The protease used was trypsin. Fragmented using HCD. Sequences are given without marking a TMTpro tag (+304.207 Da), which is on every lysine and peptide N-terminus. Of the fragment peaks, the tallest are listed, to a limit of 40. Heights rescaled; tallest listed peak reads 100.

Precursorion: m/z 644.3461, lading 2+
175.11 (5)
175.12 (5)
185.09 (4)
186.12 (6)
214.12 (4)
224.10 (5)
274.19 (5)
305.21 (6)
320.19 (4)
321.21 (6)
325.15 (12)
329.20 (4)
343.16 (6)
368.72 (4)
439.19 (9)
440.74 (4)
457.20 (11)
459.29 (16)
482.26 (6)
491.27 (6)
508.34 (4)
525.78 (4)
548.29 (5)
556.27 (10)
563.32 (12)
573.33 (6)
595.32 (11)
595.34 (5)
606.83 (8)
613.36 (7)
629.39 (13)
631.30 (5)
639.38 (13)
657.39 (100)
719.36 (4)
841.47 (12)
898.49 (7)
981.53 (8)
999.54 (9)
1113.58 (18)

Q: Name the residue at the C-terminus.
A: Glycine, i.e. G.

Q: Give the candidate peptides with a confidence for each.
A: PGPTPSGTNVG (very high)

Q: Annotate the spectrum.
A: [(175.11, "y2"), (631.30, "y7"), (459.29, "b2"), (657.39, "b4"), (841.47, "b6"), (898.49, "b7"), (999.54, "b8"), (1113.58, "b9"), (639.38, "b4-H2O"), (981.53, "b8-H2O"), (629.39, "a4"), (185.09, "PS internal"), (186.12, "NV-CO internal"), (214.12, "NV internal"), (343.16, "TPSG internal"), (457.20, "PSGTN internal"), (556.27, "PSGTNV internal"), (305.21, "cleaved tag")]

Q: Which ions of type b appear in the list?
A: b2, b4, b6, b7, b8 and b9.

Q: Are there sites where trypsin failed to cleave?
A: No, none.